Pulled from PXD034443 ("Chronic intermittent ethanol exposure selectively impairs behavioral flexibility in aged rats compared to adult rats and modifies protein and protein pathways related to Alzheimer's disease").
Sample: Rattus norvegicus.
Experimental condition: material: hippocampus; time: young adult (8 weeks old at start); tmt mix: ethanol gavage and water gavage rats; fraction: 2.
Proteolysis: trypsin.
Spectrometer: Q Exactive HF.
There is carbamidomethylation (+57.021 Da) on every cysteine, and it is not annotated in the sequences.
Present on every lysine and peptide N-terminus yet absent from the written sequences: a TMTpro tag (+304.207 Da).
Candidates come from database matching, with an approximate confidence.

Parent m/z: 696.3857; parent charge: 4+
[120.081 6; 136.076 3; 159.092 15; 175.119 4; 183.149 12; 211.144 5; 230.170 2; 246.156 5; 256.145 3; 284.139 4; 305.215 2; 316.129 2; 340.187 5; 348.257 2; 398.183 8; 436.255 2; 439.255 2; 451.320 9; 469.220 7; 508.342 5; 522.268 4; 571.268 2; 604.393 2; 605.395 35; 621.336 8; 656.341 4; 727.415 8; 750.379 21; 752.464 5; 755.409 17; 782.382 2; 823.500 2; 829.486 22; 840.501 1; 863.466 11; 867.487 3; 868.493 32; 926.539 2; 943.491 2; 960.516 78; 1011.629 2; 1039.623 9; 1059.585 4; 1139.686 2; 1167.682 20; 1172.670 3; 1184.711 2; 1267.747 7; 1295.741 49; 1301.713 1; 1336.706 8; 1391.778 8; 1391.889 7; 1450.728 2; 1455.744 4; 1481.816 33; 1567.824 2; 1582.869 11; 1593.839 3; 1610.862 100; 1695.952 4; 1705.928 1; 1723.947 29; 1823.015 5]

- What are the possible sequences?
  GVRPDPLQQWELVPIEVFEAR
ID confidence: almost certain

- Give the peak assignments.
  120.08 F immonium | 159.09 W immonium | 175.12 y1 | 183.15 int PL-CO | 211.14 int PL | 246.16 y2 | 305.22 intact tag | 316.13 int WE | 340.19 int PIE | 439.26 int ELVP | 522.27 y4 | 621.34 y5 | 750.38 y6 | 782.38 int PLQQWE | 829.49 b5 | 863.47 y7 | 926.54 b6 | 943.49 y8-NH3 | 960.52 y8 | 1011.63 a7 | 1039.62 b7 | 1059.59 y9 | 1139.69 a8 | 1167.68 b8 | 1172.67 y10 | 1267.75 a9 | 1295.74 b9 | 1301.71 y11 | 1481.82 b10 | 1582.87 a11 | 1593.84 b11-NH3 | 1610.86 b11 | 1695.95 a12 | 1705.93 b12-H2O | 1723.95 b12 | 1823.02 b13
Further peaks fit a co-eluting peptide: MYGVLPWNAFPGK, 3+, precursor 696.72. Ions: 451.32 y1 | 508.34 y2 | 605.40 y3 | 656.34 b3 | 752.46 y4 | 755.41 b4 | 823.50 y5 | 868.49 b5 | 1336.71 b9